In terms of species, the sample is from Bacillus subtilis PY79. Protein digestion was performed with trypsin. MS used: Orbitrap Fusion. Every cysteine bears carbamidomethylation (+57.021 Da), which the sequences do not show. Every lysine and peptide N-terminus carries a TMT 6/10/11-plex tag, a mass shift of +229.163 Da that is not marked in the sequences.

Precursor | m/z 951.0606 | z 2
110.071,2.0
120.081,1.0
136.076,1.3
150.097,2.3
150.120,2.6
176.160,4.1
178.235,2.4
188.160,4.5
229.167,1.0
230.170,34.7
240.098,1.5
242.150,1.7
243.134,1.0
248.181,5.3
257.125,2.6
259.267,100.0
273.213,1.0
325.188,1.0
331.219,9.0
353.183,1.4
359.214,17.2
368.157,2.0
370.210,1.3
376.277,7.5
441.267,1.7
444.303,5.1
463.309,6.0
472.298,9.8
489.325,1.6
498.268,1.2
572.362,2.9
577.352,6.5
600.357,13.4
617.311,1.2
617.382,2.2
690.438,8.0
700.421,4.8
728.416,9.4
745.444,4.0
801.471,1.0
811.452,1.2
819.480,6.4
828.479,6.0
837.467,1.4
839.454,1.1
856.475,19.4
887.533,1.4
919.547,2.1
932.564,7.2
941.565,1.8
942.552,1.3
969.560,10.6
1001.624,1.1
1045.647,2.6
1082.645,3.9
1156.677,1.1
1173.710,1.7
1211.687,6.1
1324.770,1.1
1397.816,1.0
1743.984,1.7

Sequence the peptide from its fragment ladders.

The precursor at m/z 951.0606, charge 2+, has a neutral mass of 1900.107 Da.

Take water plus a proton (19.018) as the start and read the y series from the C-terminus:
y1 376.277: +357.259 = K(+229.16)
y2 463.309: +87.032 = S
y3 577.352: +114.043 = N
y4 690.438: +113.086 = L/I
y5 819.480: +129.042 = E
y6 932.564: +113.084 = L/I
y7 1045.647: +113.083 = L/I
y8 1173.710: +128.063 = Q
Taking the last y ion from MH+ leaves 727.40 = a gap (residues unknown)

b ions in order from the N-terminus, measured from a proton (1.007):
b1 359.214: +358.207 = E with the terminal +229.16
b2 472.298: +113.084 = L/I
b3 600.357: +128.059 = Q
b4 728.416: +128.059 = Q
b5 856.475: +128.059 = Q
b6 969.560: +113.085 = L/I
b7 1082.645: +113.085 = L/I
b8 1211.687: +129.042 = E
b9 1324.770: +113.083 = L/I
How far from the last b ion to MH+ minus water? 558.33 = a gap (residues unknown)

It matches ELQQQIIELNSK, which is 1900.104 Da by calculation. These steps cannot tell L from I.

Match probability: 0.99
Assigned peaks: 230.170 (tag ion), 856.475 (b5), 359.214 (b1), 600.357 (b3), 969.560 (b6), 472.298 (b2), 728.416 (b4), 331.219 (a1), 690.438 (y4), 376.277 (y1), 932.564 (y6), 577.352 (y3), 819.480 (y5), 1211.687 (b8), 463.309 (y2), 828.479 (a5), 444.303 (a2), 700.421 (a4), 1082.645 (b7), 572.362 (a3), 1045.647 (y7), 257.125 (int. QQ), 941.565 (a6), 1173.710 (y8), 242.150 (int. LQ), 370.210 (int. LQQ), 942.552 (precursor-NH3++), 498.268 (int. LQQQ), 839.454 (b5-NH3), 1156.677 (y8-NH3), 1324.770 (b9), 243.134 (int. IE), 801.471 (y5-H2O)